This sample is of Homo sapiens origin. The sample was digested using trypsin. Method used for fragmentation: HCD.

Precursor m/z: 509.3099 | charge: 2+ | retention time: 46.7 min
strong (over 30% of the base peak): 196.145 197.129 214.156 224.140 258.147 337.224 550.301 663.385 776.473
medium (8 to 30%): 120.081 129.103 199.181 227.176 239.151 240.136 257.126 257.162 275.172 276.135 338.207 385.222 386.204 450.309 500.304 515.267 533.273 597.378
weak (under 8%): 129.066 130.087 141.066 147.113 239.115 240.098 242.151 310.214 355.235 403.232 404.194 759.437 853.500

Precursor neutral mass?
1016.605 Da, obtained as 2 × (m/z − 1.00728).

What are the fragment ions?
147.113,y1
275.172,y2
403.232,y3
550.301,y4
663.385,y5
776.473,y6
242.151,b2
355.235,b3
129.103,y1-H2O
130.087,y1-NH3
257.162,y2-H2O
258.147,y2-NH3
385.222,y3-H2O
386.204,y3-NH3
533.273,y4-NH3
759.437,y6-NH3
224.140,b2-H2O
337.224,b3-H2O
338.207,b3-NH3
450.309,b4-H2O
597.378,b5-H2O
853.500,b7-H2O
214.156,a2
500.304,parent-H2O++
199.181,internal LL-CO
227.176,internal LL
257.126,internal QQ
276.135,internal FQ
404.194,internal FQQ
120.081,immonium F

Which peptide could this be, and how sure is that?
QLLLFQQK (firm)

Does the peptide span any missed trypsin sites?
No.

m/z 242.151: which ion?
Ion: b2. m/z: 242.151. Corresponds to the first 2 residues (QL), charge 1+.

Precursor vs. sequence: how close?
Using the theoretical m/z of 509.3082, one obtains an error of +3.3 ppm.